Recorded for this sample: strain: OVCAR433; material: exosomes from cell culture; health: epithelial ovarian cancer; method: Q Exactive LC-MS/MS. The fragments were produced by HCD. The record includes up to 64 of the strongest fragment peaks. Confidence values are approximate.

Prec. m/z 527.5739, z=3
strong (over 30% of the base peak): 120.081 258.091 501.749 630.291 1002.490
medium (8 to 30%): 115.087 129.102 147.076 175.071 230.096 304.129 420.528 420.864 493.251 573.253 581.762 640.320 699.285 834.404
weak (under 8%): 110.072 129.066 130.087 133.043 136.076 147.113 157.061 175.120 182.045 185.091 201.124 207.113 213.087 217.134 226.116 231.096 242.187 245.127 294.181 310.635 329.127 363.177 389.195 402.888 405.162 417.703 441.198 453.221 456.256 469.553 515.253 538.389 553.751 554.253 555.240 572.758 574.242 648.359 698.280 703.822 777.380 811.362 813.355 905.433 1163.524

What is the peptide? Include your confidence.
SSFPC[Carbamidomethyl]PAGHFNGFR
Est. probability: 99%

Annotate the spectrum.
175.120 y1
493.251 y4
640.320 y5
777.380 y6
389.195 y6++
834.404 y7
417.703 y7++
905.433 y8
453.221 y8++
1002.490 y9
501.749 y9++
581.762 y10++
630.291 y11++
420.528 y11+++
703.822 y12++
469.553 y12+++
175.071 b2
573.253 y10-NH3++
157.061 b2-H2O
304.129 b3-H2O
147.076 a2
129.066 internal-AG
217.134 internal-FP-CO
226.116 internal-PAG
230.096 internal-PC[Carbamidomethyl]-CO
245.127 internal-FP
258.091 internal-PC[Carbamidomethyl]
329.127 internal-C[Carbamidomethyl]PA
363.177 internal-PAGH
110.072 immonium H
120.081 immonium F
133.043 immonium C(cam)
420.864 y11+++ iso1